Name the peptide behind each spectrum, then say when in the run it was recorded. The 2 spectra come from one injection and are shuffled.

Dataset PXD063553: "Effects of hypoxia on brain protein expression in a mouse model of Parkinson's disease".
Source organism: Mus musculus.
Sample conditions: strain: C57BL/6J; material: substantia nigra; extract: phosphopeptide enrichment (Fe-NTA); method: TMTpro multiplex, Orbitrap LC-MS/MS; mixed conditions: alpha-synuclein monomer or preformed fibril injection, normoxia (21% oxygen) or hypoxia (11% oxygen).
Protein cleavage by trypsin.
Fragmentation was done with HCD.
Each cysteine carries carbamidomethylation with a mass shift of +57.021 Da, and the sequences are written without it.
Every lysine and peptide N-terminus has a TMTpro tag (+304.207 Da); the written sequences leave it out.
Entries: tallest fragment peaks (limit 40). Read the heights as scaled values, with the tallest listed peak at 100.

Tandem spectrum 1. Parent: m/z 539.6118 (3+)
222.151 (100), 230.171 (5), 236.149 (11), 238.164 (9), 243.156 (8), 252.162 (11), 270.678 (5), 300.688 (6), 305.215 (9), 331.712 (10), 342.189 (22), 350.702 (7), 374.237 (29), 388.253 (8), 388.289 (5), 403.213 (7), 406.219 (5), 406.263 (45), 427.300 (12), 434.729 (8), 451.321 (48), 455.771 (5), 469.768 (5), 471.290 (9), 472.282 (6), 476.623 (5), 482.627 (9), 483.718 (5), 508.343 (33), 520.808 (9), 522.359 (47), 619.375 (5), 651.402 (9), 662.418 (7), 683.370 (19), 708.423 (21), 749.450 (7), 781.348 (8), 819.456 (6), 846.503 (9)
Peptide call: S[+79.9663]PPDQGEAK
Confidence in the match: 99%
Labelled peaks:
| m/z | ion |
|---|---|
| 305.215 | tag ion |
| 451.321 | y_1 |
| 471.290 | b_2-H3PO4 |
| 522.359 | y_2 |
| 651.402 | y_3 |
| 683.370 | b_4-H3PO4 |
| 708.423 | y_4 |
| 781.348 | b_4 |
| 819.456 | y_5-NH3 |
Elution time: 19.4 minutes

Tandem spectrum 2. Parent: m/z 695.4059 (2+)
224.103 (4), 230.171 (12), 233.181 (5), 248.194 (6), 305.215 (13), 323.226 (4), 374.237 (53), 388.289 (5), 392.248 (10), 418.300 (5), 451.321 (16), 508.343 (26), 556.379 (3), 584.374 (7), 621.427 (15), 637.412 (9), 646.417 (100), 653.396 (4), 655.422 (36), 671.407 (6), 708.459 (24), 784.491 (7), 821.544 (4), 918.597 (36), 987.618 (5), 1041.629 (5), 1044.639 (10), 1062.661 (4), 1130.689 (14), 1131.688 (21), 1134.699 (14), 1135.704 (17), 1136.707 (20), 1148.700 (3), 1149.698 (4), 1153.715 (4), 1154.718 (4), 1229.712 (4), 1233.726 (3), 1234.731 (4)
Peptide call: S[+79.9663]PLSLGK
Confidence in the match: 99%
Labelled peaks:
| m/z | ion |
|---|---|
| 305.215 | tag ion |
| 451.321 | y_1 |
| 508.343 | y_2 |
| 584.374 | b_3-H3PO4 |
| 621.427 | y_3 |
| 646.417 | p-H3PO4^2 |
| 671.407 | b_4-H3PO4 |
| 708.459 | y_4 |
| 784.491 | b_5-H3PO4 |
| 821.544 | y_5 |
| 918.597 | y_6 |
Elution time: 52.1 minutes